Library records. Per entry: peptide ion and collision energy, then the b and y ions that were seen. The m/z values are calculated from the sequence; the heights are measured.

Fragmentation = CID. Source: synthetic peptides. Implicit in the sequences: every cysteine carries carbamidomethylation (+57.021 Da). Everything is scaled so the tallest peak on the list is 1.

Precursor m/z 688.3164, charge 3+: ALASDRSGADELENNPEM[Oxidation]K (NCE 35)
* 256.1656:0.010 b3+
* 294.1482:0.050 y2+
* 343.1976:0.010 b4+
* 374.6683:0.050 y6++
* 423.1908:0.020 y3+
* 439.1896:0.040 y7++
* 458.2245:0.010 b5+
* 472.7253:0.060 b10++
* 495.7317:0.090 y8++
* 520.2436:0.640 y4+
* 537.2465:0.260 b11++
* 560.2530:0.030 y9++
* 593.7886:0.410 b12++
* 614.3256:0.060 b6+
* 617.7664:0.070 y10++
* 634.2865:0.270 y5+
* 653.2850:0.070 y11++
* 658.3099:0.580 b13++
* 681.7957:0.040 y12++
* 701.3577:0.020 b7+
* 715.3313:0.330 b14++
* 725.3118:0.020 y13++
* 748.3294:0.350 y6+
* 758.3792:0.060 b8+
* 772.3528:1.000 b15++
* 803.3623:0.030 y14++
* 820.8792:0.040 b16++
* 829.4163:0.050 b9+
* 860.8758:0.100 y15++
* 877.3720:0.450 y7+
* 885.4005:0.130 b17++
* 904.3918:0.220 y16++
* 939.9103:0.840 y17++
* 944.4432:0.050 b10+
* 958.9182:0.420 b18++
* 990.4561:0.070 y8+
* 996.4524:0.010 y18++
* 1073.4858:0.120 b11+
* 1186.5698:0.070 b12+
* 1315.6124:0.040 b13+

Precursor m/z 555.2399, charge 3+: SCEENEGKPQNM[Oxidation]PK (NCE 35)
* 248.0699:0.090 b2+
* 365.6812:0.060 y6++
* 377.1125:0.030 b3+
* 429.7287:0.010 y7++
* 458.2395:0.140 y8++
* 506.1552:0.030 b4+
* 522.7607:0.030 y9++
* 579.7822:0.130 y10++
* 644.3035:0.260 y11++
* 708.8248:1.000 y12++
* 710.7770:0.010 b12++
* 730.3552:0.080 y6+
* 749.2407:0.020 b6+
* 788.8401:0.020 y13++
* 934.3571:0.010 b8+

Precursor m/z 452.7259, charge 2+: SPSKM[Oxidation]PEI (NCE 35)
* 132.1019:0.034 y1+
* 185.0921:0.225 b2+
* 272.1241:0.022 b3+
* 322.6573:0.056 b6++
* 358.1973:0.202 y3+
* 360.6835:0.079 y6++
* 387.1786:1.000 b7++
* 400.2191:0.124 b4+
* 409.2098:0.517 y7++
* 505.2327:0.056 y4+
* 547.2545:0.124 b5+
* 633.3276:0.079 y5+
* 644.3073:0.022 b6+
* 720.3597:0.382 y6+
* 773.3498:0.157 b7+

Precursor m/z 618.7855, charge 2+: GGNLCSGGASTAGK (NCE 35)
* 204.1343:0.060 y2+
* 229.0931:0.120 b3+
* 275.1714:0.070 y3+
* 342.1772:0.220 b4+
* 376.2191:0.090 y4+
* 448.2005:0.020 y10++
* 463.2511:0.200 y5+
* 502.2079:0.180 b5+
* 504.7426:0.090 y11++
* 534.2882:0.070 y6+
* 561.7640:0.100 y12++
* 589.2399:0.100 b6+
* 590.2748:0.050 y13++
* 591.3097:0.180 y7+
* 646.2614:0.050 b7+
* 648.3311:0.410 y8+
* 703.2828:0.020 b8+
* 735.3632:0.780 y9+
* 774.3199:0.060 b9+
* 861.3519:0.050 b10+
* 895.3938:1.000 y10+
* 962.3996:0.040 b11+
* 1008.4778:0.090 y11+
* 1033.4368:0.080 b12+
* 1090.4583:0.030 b13+

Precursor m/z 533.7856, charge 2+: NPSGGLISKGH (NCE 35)
* 156.0768:0.034 y1+
* 212.1030:0.125 b2+
* 213.0982:0.114 y2+
* 299.1350:0.034 b3+
* 341.1932:0.080 y3+
* 356.1565:0.034 b4+
* 384.7218:0.080 y8++
* 413.1779:0.034 b5+
* 428.2252:0.682 y4+
* 456.2509:0.034 b10++
* 476.7642:1.000 y10++
* 541.3093:0.182 y5+
* 639.3461:0.114 b7+
* 654.3933:0.080 y6+
* 711.4148:0.182 y7+
* 726.3781:0.034 b8+
* 768.4363:0.523 y8+
* 854.4730:0.057 b9+
* 855.4683:0.205 y9+
* 911.4945:0.159 b10+

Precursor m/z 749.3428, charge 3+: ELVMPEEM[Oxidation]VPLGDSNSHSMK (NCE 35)
* 243.1339:0.010 b2+
* 342.2024:0.030 b3+
* 473.2428:0.020 b4+
* 586.7719:0.020 y11++
* 636.3061:0.130 y12++
* 709.8238:0.010 y13++
* 774.3451:0.020 y14++
* 887.3928:1.000 y16++
* 952.9130:0.220 y17++
* 1002.4472:0.130 y18++

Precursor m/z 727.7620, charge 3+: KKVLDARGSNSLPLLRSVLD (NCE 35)
* 247.1288:0.010 y2+
* 257.1972:0.010 b2+
* 356.2656:0.030 b3+
* 456.7793:0.110 y8++
* 469.3497:0.040 b4+
* 513.3213:0.020 y9++
* 535.3093:0.030 b10++
* 556.8373:0.050 y10++
* 578.8253:0.100 b11++
* 584.3766:0.170 b5+
* 589.3304:0.040 y5+
* 613.8588:0.060 y11++
* 635.3673:0.630 b12++
* 655.4138:0.020 b6+
* 657.3748:0.030 y12++
* 683.8937:0.410 b13++
* 685.8856:0.050 y13++
* 702.4145:0.080 y6+
* 740.4357:0.030 b14++
* 763.9361:0.030 y14++
* 796.9778:0.050 b15++
* 799.4547:0.420 y15++
* 811.5148:0.020 b7+
* 815.4985:0.040 y7+
* 856.9681:0.160 y16++
* 868.5363:0.020 b8+
* 875.0283:0.020 b16++
* 912.5513:0.590 y8+
* 913.5101:0.660 y17++
* 918.5443:0.020 b17++
* 955.5684:0.020 b9+
* 963.0444:1.000 y18++
* 968.0786:0.120 b18++
* 1024.6206:0.070 b19++
* 1025.6354:0.060 y9+
* 1027.0918:0.690 y19++
* 1112.6674:0.020 y10+
* 1269.7274:0.060 b12+

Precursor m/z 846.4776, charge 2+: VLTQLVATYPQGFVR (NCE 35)
* 274.1874:0.020 y2+
* 421.2558:0.010 y3+
* 442.2660:0.030 b4+
* 478.2773:0.040 y4+
* 555.3501:0.130 b5+
* 606.3358:0.020 y5+
* 654.4185:0.220 b6+
* 689.8775:0.020 y12++
* 703.3886:1.000 y6+
* 725.4556:0.170 b7+
* 740.4014:0.060 y13++
* 826.5033:0.140 b8+
* 866.4519:0.610 y7+
* 967.4996:0.440 y8+
* 989.5666:0.250 b9+
* 1038.5367:0.630 y9+
* 1137.6051:0.290 y10+
* 1214.6780:0.010 b11+
* 1250.6892:0.050 y11+
* 1418.7678:0.030 b13+
* 1517.8362:0.030 b14+

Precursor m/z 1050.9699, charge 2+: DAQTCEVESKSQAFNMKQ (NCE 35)
* 406.2119:0.087 y3+
* 416.1776:0.087 b4+
* 520.2548:0.174 y4+
* 574.7480:0.087 b10++
* 576.2083:0.043 b5+
* 667.3232:0.174 y5+
* 705.2509:0.130 b6+
* 717.8119:0.043 b13++
* 738.3604:0.174 y6+
* 763.3694:0.043 y13++
* 791.3461:0.087 b14++
* 804.3193:0.217 b7+
* 843.3847:0.130 y14++
* 848.3676:0.130 b15++
* 866.4189:0.087 y7+
* 893.9086:0.217 y15++
* 913.8878:0.391 b16++
* 933.3618:0.304 b8+
* 953.4509:0.522 y8+
* 957.9379:0.174 y16++
* 977.9353:0.261 b17++
* 993.4564:1.000 y17++
* 1020.3939:0.435 b9+
* 1081.5459:0.174 y9+
* 1148.4888:0.087 b10+
* 1168.5779:0.609 y10+
* 1235.5209:0.174 b11+
* 1297.6205:0.391 y11+
* 1363.5795:0.217 b12+
* 1396.6890:0.261 y12+
* 1434.6166:0.174 b13+
* 1525.7316:0.130 y13+
* 1581.6849:0.217 b14+
* 1685.7622:0.043 y14+
* 1695.7279:0.130 b15+
* 1826.7684:0.130 b16+